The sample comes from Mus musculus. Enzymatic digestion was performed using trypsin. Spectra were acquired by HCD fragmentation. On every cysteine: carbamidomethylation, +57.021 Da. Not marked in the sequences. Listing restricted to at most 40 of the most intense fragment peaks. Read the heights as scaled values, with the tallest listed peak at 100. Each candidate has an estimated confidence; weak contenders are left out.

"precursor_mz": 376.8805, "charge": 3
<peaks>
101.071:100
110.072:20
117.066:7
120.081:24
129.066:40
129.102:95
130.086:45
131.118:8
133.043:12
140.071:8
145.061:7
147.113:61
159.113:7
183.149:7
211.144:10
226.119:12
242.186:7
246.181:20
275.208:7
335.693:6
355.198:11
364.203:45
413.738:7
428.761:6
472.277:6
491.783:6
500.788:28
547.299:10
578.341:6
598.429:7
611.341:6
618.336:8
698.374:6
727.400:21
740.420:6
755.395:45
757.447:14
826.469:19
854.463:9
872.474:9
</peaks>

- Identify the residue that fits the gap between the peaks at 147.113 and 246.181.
  Observed 99.068, residue mass 99.068, matched to valine (V).

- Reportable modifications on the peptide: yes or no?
  No, nothing to report.

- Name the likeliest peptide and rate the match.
  1. GAGSVFRAHVK (prob. 0.99)

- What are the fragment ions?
  a_2 at 101.071, H immonium at 110.072, internal GS-CO at 117.066, F immonium at 120.081, b_2 at 129.066, y_1-H2O at 129.102, y_1-NH3 at 130.086, internal GS at 145.061, y_1 at 147.113, y_2 at 246.181, y_7++ at 428.761, y_8++ at 472.277, y_9-H2O++ at 491.783, y_9++ at 500.788, y_6-NH3 at 740.420, y_6 at 757.447

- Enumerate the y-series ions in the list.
  y1, y2, y6, y7, y8 and y9.

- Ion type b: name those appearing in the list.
  b2.